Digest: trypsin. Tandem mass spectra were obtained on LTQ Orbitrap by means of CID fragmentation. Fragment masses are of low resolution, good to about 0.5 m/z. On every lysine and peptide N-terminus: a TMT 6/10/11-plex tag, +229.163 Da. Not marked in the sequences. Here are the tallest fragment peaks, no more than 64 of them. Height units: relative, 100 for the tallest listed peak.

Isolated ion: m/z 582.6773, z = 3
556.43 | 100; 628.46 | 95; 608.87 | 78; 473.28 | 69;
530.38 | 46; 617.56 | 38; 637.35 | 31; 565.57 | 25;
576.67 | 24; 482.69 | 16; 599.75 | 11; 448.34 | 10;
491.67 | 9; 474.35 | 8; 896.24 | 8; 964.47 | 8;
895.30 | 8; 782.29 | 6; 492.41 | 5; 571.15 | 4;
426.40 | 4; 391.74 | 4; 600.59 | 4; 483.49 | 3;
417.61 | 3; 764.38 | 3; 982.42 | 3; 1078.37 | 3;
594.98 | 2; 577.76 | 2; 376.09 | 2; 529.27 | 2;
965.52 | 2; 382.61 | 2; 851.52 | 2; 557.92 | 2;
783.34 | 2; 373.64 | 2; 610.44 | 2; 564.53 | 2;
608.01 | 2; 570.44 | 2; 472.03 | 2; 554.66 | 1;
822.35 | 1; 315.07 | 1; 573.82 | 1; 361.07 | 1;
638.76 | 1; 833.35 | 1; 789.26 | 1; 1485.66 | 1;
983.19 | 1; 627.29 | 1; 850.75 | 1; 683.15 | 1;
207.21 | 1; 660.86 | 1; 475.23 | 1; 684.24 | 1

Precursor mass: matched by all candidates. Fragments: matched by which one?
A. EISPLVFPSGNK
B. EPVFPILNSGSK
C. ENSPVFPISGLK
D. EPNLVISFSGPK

Option D. Tally of matched b and y ions: 2 for A, 4 for B, 4 for C and 15 for D.

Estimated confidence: 0.99
Identified fragments: 376.09: y1+ | 473.28: y2+ | 530.38: y3+ | 617.56: y4+ | 382.61: y5++ | 851.52: y6+ | 426.40: y6++ | 782.29: b5+ | 391.74: b5++ | 895.30: b6+ | 448.34: b6++ | 982.42: b7+ | 491.67: b7++ | 565.57: b8++ | 608.87: b9++ | 637.35: b10++ | 556.43: b8-H2O++ | 599.75: b9-H2O++ | 628.46: b10-H2O++ | 482.69: y7++ or b7-H2O++ | 576.67: parent-H2O+++ | 474.35: y2+ isotope | 783.34: b5+ isotope